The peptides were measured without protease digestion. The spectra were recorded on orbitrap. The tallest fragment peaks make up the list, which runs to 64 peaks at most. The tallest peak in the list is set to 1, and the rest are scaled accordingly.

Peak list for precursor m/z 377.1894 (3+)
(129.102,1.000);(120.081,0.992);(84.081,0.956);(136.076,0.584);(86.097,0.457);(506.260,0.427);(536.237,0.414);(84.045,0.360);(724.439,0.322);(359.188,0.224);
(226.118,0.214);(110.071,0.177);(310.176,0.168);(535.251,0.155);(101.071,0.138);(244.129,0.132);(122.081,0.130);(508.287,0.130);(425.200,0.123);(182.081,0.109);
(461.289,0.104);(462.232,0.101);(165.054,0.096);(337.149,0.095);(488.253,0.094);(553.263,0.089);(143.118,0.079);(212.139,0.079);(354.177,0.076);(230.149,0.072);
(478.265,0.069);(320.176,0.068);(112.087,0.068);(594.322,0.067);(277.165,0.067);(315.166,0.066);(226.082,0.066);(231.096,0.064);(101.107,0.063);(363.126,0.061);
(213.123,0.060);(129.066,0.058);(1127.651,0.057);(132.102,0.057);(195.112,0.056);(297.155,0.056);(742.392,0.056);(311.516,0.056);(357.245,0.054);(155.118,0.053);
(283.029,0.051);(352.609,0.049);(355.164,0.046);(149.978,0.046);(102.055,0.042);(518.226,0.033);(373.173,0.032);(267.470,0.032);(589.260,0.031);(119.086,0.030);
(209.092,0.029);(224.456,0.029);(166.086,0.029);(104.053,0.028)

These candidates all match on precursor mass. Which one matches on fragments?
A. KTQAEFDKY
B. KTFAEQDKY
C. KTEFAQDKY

The answer is C, KTEFAQDKY.

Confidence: 0.99
Interpreted peaks: 84.05 is imm E-H2O, 84.08 is imm K-NH3, 101.07 is imm Q, 101.11 is a1, 102.06 is imm E, 120.08 is imm F, 136.08 is imm Y, 182.08 is y1, 212.14 is b2-H2O, 213.12 is b2-NH3, 230.15 is b2, 310.18 is y2, 359.19 is b3, 425.20 is y3, 478.27 is a4, 488.25 is b4-H2O, 506.26 is b4, 535.25 is y4-H2O, 536.24 is y4-NH3, 553.26 is y4